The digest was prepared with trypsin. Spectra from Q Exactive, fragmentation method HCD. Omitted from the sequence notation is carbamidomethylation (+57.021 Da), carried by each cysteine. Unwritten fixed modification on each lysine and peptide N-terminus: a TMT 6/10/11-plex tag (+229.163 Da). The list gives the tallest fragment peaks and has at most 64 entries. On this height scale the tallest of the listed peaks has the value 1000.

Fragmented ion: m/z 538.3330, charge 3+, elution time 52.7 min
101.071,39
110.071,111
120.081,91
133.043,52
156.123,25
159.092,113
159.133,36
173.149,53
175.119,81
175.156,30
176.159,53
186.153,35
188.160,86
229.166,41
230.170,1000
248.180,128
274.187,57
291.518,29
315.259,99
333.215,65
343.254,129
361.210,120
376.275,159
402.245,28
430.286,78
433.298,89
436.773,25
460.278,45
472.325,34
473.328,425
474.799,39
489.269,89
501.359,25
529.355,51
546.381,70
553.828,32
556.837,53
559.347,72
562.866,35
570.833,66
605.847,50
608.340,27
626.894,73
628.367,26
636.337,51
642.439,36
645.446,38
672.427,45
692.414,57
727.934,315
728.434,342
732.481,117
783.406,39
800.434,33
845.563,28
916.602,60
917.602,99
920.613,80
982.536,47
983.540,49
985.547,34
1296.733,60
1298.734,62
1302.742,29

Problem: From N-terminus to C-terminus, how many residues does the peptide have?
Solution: Its length is 7 residues.

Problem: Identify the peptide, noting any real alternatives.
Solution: {"MQFFKPK": 0.99}

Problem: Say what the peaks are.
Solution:
m/z 101.071: immonium Q
m/z 120.081: immonium F
m/z 230.170: tag ion
m/z 333.215: a1
m/z 361.210: b1
m/z 376.275: y1
m/z 473.328: y2
m/z 489.269: b2
m/z 562.866: y5(2+)
m/z 570.833: b5(2+)
m/z 608.340: a3
m/z 626.894: y6(2+)
m/z 636.337: b3
m/z 783.406: b4

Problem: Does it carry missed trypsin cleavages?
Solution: No, none.

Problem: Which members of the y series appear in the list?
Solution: y1, y2, y5 and y6.

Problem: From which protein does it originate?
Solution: glutathione transferase (ddt, I3KP17), residues 229 to 235.

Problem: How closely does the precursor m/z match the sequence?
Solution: The m/z should be 538.3333 in theory, so the error is -0.5 ppm.